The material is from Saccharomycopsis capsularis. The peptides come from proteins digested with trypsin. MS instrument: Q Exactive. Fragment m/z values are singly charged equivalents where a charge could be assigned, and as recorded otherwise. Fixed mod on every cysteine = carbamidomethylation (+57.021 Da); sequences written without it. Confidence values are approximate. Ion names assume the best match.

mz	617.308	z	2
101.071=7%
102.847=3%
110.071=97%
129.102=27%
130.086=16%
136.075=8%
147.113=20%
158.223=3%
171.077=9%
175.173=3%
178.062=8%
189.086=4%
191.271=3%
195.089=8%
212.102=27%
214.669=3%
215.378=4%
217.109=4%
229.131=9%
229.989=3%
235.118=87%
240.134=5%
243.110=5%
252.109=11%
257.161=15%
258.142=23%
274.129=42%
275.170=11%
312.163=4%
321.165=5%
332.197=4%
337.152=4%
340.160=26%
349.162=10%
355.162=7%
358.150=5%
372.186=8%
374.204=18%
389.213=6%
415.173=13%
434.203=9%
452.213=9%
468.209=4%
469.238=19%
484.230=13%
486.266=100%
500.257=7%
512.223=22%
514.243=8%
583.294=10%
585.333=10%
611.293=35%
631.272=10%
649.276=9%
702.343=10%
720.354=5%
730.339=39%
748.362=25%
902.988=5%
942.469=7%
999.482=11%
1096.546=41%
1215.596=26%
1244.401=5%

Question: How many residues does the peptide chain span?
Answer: 11 residues in total.

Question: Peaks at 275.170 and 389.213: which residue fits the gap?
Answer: Between the peaks lies a gap of 114.043, matching asparagine (N), for which the residue mass is 114.043.

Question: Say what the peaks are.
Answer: y1 at 147.113; y2 at 275.170; y3 at 389.213; y4 at 486.266; y5 at 585.333; y8 at 942.469; y9 at 999.482; y9^2+ at 500.257; y10 at 1096.546; b2 at 235.118; b4 at 349.162; b6 at 649.276; b7 at 748.362; y1-H2O at 129.102; y1-NH3 at 130.086; y2-H2O at 257.161; y2-NH3 at 258.142; y3-NH3 at 372.186; y4-NH3 at 469.238; b2-H2O at 217.109; b3-H2O at 274.129; b5-H2O at 468.209; b6-H2O at 631.272; b7-H2O at 730.339; a4 at 321.165; a7 at 720.354; internal GH at 195.089; internal PN at 212.102; internal NQ at 243.110; internal GGH at 252.109; internal PNQ at 340.160; internal GHY at 358.150; internal GGHY at 415.173; internal PGGHY at 512.223; internal PGGHYV at 611.293; imm(Q) at 101.071; imm(H) at 110.071; imm(Y) at 136.075

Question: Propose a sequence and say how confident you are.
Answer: {"HPGGHYVPNQK": 0.99}

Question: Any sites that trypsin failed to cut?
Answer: Zero missed sites.

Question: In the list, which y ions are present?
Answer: y1, y2, y3, y4, y5, y8, y9 and y10.

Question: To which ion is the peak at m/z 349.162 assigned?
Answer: m/z 349.162 is identified as b4, representing the first 4 residues (HPGG), charge 1+.